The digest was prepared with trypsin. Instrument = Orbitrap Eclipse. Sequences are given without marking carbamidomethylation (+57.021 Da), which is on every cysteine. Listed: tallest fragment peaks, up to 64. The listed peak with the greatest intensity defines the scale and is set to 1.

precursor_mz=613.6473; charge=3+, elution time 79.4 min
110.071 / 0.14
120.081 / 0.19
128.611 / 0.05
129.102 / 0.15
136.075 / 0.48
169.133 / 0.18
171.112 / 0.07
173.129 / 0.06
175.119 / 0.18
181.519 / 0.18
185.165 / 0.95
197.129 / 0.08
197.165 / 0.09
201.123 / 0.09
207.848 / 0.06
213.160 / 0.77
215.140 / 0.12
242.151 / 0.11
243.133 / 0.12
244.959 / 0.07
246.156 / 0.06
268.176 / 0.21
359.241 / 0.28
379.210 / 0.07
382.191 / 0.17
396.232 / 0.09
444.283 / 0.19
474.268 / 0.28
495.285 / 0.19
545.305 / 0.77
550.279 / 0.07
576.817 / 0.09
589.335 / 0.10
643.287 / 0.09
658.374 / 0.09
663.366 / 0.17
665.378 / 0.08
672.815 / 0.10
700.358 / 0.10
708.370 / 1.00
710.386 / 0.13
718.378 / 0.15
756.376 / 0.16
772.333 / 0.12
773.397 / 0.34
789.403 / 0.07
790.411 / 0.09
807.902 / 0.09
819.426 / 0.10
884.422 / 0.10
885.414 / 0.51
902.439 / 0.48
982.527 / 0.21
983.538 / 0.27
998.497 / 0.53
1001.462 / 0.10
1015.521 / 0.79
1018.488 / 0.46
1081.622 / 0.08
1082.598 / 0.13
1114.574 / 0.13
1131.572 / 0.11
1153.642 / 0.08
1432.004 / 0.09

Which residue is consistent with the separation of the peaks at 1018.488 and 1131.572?
Delta = 113.084; match: leucine or isoleucine (L/I) (residue mass 113.084).

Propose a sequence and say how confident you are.
KLFEAEANDLYADIAR - 0.99

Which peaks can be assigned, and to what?
708.37 [y6+] | 545.31 [y5+] | 136.08 [immonium Y] | 1018.49 [b9+] | 474.27 [y4+] | 359.24 [y3+] | 120.08 [immonium F] | 175.12 [y1+] | 718.38 [b6+] | 1131.57 [b10+] | 1001.46 [b9-NH3+] | 589.34 [b5+] | 246.16 [y2+]
Another precursor seems to contribute: LMHLPAPTPVAGLAVSSVQHPSLK, charge 4, m/z 613.35; its peaks: 382.19 [b3+] | 444.28 [y4+] | 663.37 [b6+] | 982.53 [y9+]